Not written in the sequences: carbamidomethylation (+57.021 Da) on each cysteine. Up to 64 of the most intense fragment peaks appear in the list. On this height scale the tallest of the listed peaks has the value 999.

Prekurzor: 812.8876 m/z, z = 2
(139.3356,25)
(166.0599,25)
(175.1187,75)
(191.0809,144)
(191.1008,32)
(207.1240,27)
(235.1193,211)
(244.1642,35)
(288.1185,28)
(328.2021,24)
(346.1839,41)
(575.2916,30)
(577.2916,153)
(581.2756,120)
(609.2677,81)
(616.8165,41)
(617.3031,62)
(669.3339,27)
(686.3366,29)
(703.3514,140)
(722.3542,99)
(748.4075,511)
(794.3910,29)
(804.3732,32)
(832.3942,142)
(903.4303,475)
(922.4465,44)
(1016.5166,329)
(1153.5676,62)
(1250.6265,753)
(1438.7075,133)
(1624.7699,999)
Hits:
- ADTSPHLAEQQTGNR (99%)
Monoisotopic mass: 1623.7601 Da
Precursor mass error: +0.3 ppm
Cleavages seen: 11 of 14
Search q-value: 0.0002
Protein's organism: Streptomyces rimosus
Measured neutral mass: 1623.761 Da
Residues the ladder does not order: A1-D2, Q11-T12, G13-N14
Assignments:
y1 175.1187
y3 346.1839
y5 575.2916
y6 703.3514
y7 832.3942
y8 903.4303
y9 1016.5166
y10 1153.5676
y10++ 577.2916
y11 1250.6265
y12++ 669.3339
y13 1438.7075
b3 288.1185
b6 609.2677
b7 722.3542
y11-H2O++ 616.8165
y11-NH3++ 617.3031
parent-NH3++ 804.3732
parent 1624.7699
int(PH-CO) 207.1240
int(PH) 235.1193

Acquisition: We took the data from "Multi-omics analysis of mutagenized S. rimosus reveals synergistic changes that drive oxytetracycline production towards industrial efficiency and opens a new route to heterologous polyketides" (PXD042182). The specimen is from Streptomyces rimosus subsp. rimosus. Sample conditions: material: cells. Digestion of the proteins employed trypsin. Acquisition was done on Q Exactive HF. Multiply charged fragments may be listed at their singly charged m/z, since the data were charge-deconvoluted.